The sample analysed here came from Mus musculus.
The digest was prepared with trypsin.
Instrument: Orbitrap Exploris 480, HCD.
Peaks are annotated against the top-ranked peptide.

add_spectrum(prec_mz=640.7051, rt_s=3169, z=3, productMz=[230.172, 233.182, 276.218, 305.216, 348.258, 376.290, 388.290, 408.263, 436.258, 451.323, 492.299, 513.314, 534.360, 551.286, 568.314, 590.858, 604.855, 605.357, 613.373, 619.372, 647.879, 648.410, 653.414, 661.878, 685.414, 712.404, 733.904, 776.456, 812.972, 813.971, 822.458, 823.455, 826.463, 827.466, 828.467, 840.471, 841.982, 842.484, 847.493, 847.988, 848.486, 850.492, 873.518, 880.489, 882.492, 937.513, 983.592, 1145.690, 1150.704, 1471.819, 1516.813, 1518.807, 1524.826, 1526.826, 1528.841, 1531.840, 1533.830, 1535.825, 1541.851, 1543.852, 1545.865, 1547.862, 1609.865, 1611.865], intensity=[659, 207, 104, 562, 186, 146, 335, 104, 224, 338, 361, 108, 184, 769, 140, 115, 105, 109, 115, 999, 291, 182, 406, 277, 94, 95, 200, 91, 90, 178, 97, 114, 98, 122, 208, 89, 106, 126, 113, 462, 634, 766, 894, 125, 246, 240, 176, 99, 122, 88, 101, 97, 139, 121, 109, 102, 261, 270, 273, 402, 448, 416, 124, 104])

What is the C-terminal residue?
Lysine (K)

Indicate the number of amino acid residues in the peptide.
8 residues long.

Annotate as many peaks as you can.
305.22 -> tag ion, 408.26 -> a1, 436.26 -> b1, 451.32 -> y1, 492.30 -> b3++, 534.36 -> y2-CH4SO, 551.29 -> b2, 604.86 -> b5++, 605.36 -> b5++ isotope, 619.37 -> prec-CH4SO+++, 653.41 -> y6-CH4SO++, 661.88 -> b6++, 685.41 -> y6++, 712.40 -> y3, 873.52 -> y5-CH4SO, 937.51 -> y5, 983.59 -> b3

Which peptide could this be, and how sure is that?
[TMTpro]-MDK[TMTpro]PQNM[Oxidation]K[TMTpro]
Conf.: very high, 99%